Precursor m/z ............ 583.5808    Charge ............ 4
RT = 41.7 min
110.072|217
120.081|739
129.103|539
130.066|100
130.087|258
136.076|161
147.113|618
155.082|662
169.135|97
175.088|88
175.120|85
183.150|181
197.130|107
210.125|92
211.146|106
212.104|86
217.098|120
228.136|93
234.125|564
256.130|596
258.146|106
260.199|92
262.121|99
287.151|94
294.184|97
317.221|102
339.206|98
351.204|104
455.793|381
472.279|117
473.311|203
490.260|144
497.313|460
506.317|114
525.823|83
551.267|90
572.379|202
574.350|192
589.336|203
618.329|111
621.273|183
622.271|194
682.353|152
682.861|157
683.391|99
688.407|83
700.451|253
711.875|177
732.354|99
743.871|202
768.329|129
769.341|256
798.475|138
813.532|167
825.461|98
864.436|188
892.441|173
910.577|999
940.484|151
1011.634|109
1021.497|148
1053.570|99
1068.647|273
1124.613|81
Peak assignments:
mz,ion
147.113,y1
682.353,y12++
258.146,b2
798.475,b7
129.103,y1-H2O
130.087,y1-NH3
110.072,Imm-H
120.081,Imm-F
Plausible peptides:
  KEIITVNVAPGHHFNDVITVK [low]

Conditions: Sample organism: Saccharomyces cerevisiae. Sample conditions: material: mitochondria; genotype: fmp40 deletion; method: Orbitrap Exploris 480, DDA positive mode. Enzymatic digestion was performed using trypsin. Fragmentation = HCD.